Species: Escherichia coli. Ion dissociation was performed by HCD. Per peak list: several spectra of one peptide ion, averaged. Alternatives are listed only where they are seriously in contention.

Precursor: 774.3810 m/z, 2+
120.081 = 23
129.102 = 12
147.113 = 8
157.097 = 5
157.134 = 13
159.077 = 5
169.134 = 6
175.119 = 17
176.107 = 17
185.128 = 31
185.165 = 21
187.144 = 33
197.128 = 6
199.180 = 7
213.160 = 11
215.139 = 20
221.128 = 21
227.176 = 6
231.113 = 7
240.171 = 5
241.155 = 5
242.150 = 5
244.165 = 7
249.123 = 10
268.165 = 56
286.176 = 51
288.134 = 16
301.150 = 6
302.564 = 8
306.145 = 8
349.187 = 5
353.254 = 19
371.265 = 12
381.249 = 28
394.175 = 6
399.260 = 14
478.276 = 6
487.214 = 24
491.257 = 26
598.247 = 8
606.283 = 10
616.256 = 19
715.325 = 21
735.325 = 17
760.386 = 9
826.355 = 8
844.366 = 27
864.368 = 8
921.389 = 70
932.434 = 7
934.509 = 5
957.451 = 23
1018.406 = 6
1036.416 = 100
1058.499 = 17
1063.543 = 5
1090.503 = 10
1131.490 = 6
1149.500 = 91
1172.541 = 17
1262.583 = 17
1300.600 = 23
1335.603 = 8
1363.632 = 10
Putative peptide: LATIIDGEEDSTQR
ID confidence: 99%
Chemical formula: C63H106N18O27; Intensity explained: 58%; Backbone bonds with an ion: 10 of 13; Order not fixed by the main ion series: L1-A2, S11-Q13
Annotation: 175.12 [y1], 491.26 [y4], 606.28 [y5], 735.33 [y6], 864.37 [y7], 921.39 [y8], 1036.42 [y9], 1149.50 [y10], 1262.58 [y11], 1363.63 [y12], 185.13 [b2], 286.18 [b3], 399.26 [b4], 1018.41 [y9-H2O], 1131.49 [y10-H2O], 268.17 [b3-H2O], 381.25 [b4-H2O], 157.13 [a2], 371.27 [a4], 187.14 [int TI-CO], 197.13 [int TI-H2O], 199.18 [int II-CO], 215.14 [int TI], 227.18 [int II]